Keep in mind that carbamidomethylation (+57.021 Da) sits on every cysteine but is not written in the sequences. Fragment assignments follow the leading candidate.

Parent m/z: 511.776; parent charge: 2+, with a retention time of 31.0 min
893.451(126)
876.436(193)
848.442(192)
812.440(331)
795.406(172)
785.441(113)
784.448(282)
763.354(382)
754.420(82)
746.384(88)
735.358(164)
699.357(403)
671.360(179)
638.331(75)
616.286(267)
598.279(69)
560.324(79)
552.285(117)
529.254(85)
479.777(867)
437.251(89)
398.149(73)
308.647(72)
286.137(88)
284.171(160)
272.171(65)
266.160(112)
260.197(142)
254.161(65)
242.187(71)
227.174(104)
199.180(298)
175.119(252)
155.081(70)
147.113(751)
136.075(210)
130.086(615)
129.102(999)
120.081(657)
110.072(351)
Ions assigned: 147.113 is y1 +K | 260.197 is y2 +L | 254.161 is b2 +RP | 529.254 is b4 +QM[Oxidation] | 616.286 is b5 +S | 308.647 is b5(2+) | 763.354 is b6 +F | 876.436 is b7 +L | 129.102 is y1-H2O | 130.086 is y1-NH3 | 242.187 is y2-H2O | 552.285 is b5-CH4SO | 598.279 is b5-H2O | 699.357 is b6-CH4SO | 812.440 is b7-CH4SO | 735.358 is a6 | 848.442 is a7 | 479.777 is p-CH4SO(2+) | 120.081 is immonium F
Proposed peptides:
1) RPQM[Oxidation]SFLK, 0.99
Molecular formula: C45H75N13O12S
Monoisotopic mass: 1021.5379 Da
Backbone bonds with an ion: 5 of 7
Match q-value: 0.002
Taxon: Homo sapiens
Precursor neutral mass: 1021.537 Da
Residues the ladder does not order: R1-P2, Q3-M4

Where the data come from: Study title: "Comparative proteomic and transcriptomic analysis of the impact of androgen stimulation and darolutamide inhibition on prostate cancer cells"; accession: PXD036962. Sample species: Homo sapiens. The sample: strain: VCaP; material: prostate cancer cell line. The protease here was trypsin. These are HCD spectra acquired on Q Exactive Plus.